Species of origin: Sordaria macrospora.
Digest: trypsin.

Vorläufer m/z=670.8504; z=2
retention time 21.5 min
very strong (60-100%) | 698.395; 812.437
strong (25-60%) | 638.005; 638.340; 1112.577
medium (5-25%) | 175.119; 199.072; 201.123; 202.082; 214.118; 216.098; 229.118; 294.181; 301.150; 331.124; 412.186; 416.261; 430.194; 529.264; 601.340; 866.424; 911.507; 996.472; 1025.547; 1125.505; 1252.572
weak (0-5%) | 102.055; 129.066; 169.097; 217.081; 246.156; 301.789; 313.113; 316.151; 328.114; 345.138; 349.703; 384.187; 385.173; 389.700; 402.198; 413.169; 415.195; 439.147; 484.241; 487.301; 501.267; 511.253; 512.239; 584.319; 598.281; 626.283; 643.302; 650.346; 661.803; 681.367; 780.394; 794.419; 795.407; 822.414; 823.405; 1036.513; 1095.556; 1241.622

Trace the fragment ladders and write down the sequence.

With a charge of 2+, the precursor at m/z 670.8504 amounts to 1339.686 Da as a neutral molecule.

The y series is read from the C-terminus and starts from water plus a proton (19.018):
y1 175.119: +156.101 = R
y2 246.156: +71.037 = A
y4 416.261: +170.105 = a gap consistent with A + V, or G + L/I
y5 487.301: +71.040 = A
y6 601.340: +114.039 = N
y7 698.395: +97.055 = P
y8 812.437: +114.042 = N
y9 911.507: +99.070 = V
y10 1025.547: +114.040 = N
y11 1112.577: +87.030 = S
y12 1241.622: +129.045 = E
Whole peptide (MH+) minus the last y ion: 99.07 = V

b series, read from the N-terminus, beginning at a proton (1.007):
b2 229.118: +228.111 = a gap consistent with D + L/I, or E + V, or M + P
b3 316.151: +87.033 = S
b4 430.194: +114.043 = N
b5 529.264: +99.070 = V
b6 643.302: +114.038 = N
b(n) 1095.556: +452.254 = a gap (residues unknown)
Last b ion to whole peptide (MH+, less water): 227.13 = a gap consistent with A + R, or L/I + N, or Q + V

Partial sequence: VESNVNPNA[170.105]AR.

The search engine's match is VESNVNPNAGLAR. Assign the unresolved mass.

- GL: calculated 170.106, observed 170.105
Whole peptide: calculated 1339.684 Da, measured 1339.686.

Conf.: confident, 99%
What each peak is: 102.055 is immonium E; 129.066 is AG internal; 175.119 is y1+; 199.072 is ES-H2O internal; 201.123 is a2+; 202.082 is SN internal; 214.118 is NV internal; 217.081 is ES internal; 229.118 is b2+; 246.156 is y2+; 301.150 is SNV internal; 313.113 is ESN-H2O internal; 316.151 is b3+; 331.124 is ESN internal; 349.703 is y7++; 402.198 is a4+; 412.186 is b4-H2O+; 413.169 is b4-NH3+; 415.195 is SNVN internal; 416.261 is y4+; 430.194 is b4+; 487.301 is y5+; 501.267 is a5+; 511.253 is b5-H2O+; 512.239 is b5-NH3+; 529.264 is b5+; 584.319 is y6-NH3+; 601.340 is y6+; 626.283 is b6-NH3+; 643.302 is b6+; 681.367 is y7-NH3+; 698.395 is y7+; 795.407 is y8-NH3+; 812.437 is y8+; 911.507 is y9+; 1025.547 is y10+; 1095.556 is b11+; 1112.577 is y11+; 1241.622 is y12+